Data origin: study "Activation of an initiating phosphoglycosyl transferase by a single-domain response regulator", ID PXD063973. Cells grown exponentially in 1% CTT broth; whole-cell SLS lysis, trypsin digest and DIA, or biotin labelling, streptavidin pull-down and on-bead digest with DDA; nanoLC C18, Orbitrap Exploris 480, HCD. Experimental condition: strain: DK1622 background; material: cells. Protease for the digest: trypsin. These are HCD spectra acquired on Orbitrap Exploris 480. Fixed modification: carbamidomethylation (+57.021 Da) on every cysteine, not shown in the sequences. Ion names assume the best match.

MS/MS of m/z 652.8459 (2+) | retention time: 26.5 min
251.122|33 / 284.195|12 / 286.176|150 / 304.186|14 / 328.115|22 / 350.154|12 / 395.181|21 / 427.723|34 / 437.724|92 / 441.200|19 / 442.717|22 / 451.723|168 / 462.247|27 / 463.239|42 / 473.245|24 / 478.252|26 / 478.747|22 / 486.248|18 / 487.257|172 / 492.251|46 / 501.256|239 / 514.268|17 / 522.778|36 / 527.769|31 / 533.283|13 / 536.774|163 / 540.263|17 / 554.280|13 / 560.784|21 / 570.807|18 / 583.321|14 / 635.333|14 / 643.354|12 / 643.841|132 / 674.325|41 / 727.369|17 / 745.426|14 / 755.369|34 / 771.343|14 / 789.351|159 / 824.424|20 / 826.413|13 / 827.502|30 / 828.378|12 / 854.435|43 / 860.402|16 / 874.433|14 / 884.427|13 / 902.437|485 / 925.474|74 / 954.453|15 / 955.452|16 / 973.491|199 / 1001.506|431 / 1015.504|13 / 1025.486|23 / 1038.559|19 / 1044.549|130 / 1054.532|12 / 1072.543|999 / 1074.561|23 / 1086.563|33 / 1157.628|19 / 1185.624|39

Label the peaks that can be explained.
304.186 y3
1157.628 y11
462.247 b4
674.325 b6
789.351 b7
395.181 b7^2
902.437 b8
451.723 b8^2
1001.506 b9
501.256 b9^2
1072.543 b10
536.774 b10^2
1185.624 b11
286.176 y3-18
1038.559 y10-18
771.343 b7-18
884.427 b8-18
442.717 b8-18^2
492.251 b9-18^2
1054.532 b10-18
527.769 b10-18^2
1044.549 a10
643.841 precursor-18^2
284.195 LVA internal
328.115 PDD internal
441.200 PDDL internal
540.263 PDDLV internal

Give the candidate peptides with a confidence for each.
FTGRPDDLVALT [99%]

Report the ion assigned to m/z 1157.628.
Assignment for m/z 1157.628: y11, i.e. the last 11 residues (TGRPDDLVALT), charge 1+.

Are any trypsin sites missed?
The peptide contains none.

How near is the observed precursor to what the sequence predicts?
The error is 0.0 ppm relative to the theoretical m/z of 652.8459.